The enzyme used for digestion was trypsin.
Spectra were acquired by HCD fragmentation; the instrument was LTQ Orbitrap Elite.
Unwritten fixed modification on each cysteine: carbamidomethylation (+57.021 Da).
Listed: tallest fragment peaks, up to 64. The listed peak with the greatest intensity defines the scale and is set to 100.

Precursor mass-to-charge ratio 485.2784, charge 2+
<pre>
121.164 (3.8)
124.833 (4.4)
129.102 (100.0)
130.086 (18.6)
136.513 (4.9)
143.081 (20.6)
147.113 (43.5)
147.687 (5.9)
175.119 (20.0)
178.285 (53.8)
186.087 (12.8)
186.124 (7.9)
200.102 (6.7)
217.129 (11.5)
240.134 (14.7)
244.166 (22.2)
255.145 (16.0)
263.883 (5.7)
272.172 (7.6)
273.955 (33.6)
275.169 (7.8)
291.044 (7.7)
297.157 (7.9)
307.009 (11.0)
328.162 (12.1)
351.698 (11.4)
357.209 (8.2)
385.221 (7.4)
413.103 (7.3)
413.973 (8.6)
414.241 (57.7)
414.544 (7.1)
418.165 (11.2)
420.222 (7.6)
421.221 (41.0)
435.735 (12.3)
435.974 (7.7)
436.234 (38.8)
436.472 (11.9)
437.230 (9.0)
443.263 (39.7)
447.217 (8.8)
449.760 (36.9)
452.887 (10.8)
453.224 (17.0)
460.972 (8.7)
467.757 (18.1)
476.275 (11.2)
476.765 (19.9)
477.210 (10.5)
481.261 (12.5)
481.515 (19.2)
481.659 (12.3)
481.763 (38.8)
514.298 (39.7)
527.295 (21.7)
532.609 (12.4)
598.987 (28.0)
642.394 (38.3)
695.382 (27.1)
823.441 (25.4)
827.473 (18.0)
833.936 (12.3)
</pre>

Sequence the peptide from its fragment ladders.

With a charge of 2+, the precursor at m/z 485.2784 amounts to 968.542 Da as a neutral molecule.

y series, C-terminal residue first, counted from water plus a proton (19.018):
y1 147.113: +128.095 = K
y2 275.169: +128.056 = Q
y4 443.263: +168.094 = maybe A + P; order not shown
y5 514.298: +71.035 = A
y6 642.394: +128.096 = K
y8 827.473: +185.079 = maybe A + N, or G + Q; order not shown
From the last y ion to the intact peptide (MH+): 142.08 = tentatively A + A

The b ladder begins at 1.007 (a proton) and is read from the N-terminus:
b2 143.081: +142.074 = tentatively A + A
b3 200.102: +57.021 = G
b4 328.162: +128.060 = Q
b6 527.295: +199.133 = maybe A + K; order not shown
b8 695.382: +168.087 = maybe A + P; order not shown
b9 823.441: +128.059 = Q
Between the last b ion and the whole peptide (MH+ - H2O): 128.10 = K

Result: (142.074 Da)GQKA(168.087 Da)QK, incomplete where a mass is shown.

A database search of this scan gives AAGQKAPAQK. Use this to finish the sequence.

The gap of 142.074 is AA, calculated 142.074.
The gap of 168.087 is PA, calculated 168.090.
Total: 968.540 Da calculated, 968.542 Da from the precursor.

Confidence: 99%
Peak labels: y1-H2O+ (129.10) | y1-NH3+ (130.09) | b2+ (143.08) | y1+ (147.11) | b3+ (200.10) | internal APA (240.13) | b6-H2O++ (255.15) | y2+ (275.17) | internal PAQ (297.16) | b4+ (328.16) | internal AGQK (385.22) | y8++ (414.24) | y4+ (443.26) | y9++ (449.76) | prec-H2O++ (476.28) | prec-NH3++ (476.77) | y5+ (514.30) | b6+ (527.30) | y6+ (642.39) | b8+ (695.38) | b9+ (823.44) | y8+ (827.47)